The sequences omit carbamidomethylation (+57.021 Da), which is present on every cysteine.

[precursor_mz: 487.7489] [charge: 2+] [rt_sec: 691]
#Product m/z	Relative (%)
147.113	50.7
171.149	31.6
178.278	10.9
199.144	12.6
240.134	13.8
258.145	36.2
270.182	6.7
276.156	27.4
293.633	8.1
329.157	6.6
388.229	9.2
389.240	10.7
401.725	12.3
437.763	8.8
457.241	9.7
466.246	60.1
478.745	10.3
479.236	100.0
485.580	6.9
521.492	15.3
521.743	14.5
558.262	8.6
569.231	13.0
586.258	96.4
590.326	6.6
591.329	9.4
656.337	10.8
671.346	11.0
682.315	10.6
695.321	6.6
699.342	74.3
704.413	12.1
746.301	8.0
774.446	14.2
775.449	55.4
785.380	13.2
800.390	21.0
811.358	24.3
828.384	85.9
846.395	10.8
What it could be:
- (carb)-ERQEIEK (0.60)
- anything else (0.40)
Neutral mass: 973.483 Da
Explained peaks:
- 147.113: y1
- 276.156: y2
- 389.240: y3
- 401.725: y6++
- 329.157: b2
- 586.258: b4
- 293.633: b4++
- 699.342: b5
- 828.384: b6
- 258.145: y2-H2O
- 569.231: b4-NH3
- 682.315: b5-NH3
- 811.358: b6-NH3
- 558.262: a4
- 671.346: a5
- 800.390: a6
- 478.745: parent-H2O++
- 479.236: parent-NH3++

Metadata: Species listed for the study: Homo sapiens and Mus musculus. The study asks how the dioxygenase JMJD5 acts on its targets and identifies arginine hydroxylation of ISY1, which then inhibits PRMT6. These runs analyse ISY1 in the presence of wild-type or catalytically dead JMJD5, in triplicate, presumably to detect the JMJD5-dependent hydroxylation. PAC digest on HILIC beads (KingFisher) with trypsin; nanoLC on 25 cm Aurora C18 column, 70 min gradient; Orbitrap Fusion Lumos, DIA mode (45 windows). Experimental condition: genotype: JMJD5 catalytically dead mutant. Digestion: trypsin. MS/MS on Orbitrap Fusion Lumos, fragmentation by HCD.